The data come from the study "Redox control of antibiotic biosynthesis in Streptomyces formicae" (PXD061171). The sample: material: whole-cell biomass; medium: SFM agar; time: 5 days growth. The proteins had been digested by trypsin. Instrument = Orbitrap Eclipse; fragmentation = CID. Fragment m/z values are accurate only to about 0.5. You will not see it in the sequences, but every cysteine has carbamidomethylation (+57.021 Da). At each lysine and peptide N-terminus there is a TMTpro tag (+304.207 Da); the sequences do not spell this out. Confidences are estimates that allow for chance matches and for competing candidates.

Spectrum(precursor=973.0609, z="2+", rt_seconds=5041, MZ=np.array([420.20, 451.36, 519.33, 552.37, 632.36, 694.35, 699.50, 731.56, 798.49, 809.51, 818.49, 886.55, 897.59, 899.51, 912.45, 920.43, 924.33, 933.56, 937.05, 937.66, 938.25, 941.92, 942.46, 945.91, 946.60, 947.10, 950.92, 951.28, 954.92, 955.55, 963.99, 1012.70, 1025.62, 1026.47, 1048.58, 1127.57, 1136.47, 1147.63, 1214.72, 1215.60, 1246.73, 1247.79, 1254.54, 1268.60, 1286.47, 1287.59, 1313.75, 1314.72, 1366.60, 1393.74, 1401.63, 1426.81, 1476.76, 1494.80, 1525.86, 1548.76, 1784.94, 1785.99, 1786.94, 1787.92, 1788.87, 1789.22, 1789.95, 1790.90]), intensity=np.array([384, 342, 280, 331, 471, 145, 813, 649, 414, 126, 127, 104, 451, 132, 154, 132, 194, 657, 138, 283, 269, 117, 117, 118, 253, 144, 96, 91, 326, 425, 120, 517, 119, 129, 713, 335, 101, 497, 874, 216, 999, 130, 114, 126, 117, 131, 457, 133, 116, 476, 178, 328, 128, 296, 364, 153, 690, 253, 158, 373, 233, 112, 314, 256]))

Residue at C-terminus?
The residue is lysine (K).

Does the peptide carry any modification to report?
Modifications to report: none.

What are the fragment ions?
y1 451.36, y2 552.37, y3 699.50, y4 798.49, y5 897.59, y6 1012.70, y7 1127.57, y8 1214.72, y9 1313.75, y10 1426.81, y11 1525.86, b1 420.20, b2 519.33, b3 632.36, b4 731.56, b5 818.49, b6 933.56, b7 1048.58, b8 1147.63, b9 1246.73, b10 1393.74, b11 1494.80, b11-H2O 1476.76, precursor-H2O²⁺ 963.99, y8+i 1215.60, b9+i 1247.79, y9+i 1314.72

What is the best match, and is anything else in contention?
- DVLVSDDVVFTK (confidence 99%)

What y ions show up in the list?
y1, y2, y3, y4, y5, y6, y7, y8, y9, y10 and y11.

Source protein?
Large ribosomal subunit protein uL4 (rplD, A0A291QEB1), residues 186 to 197.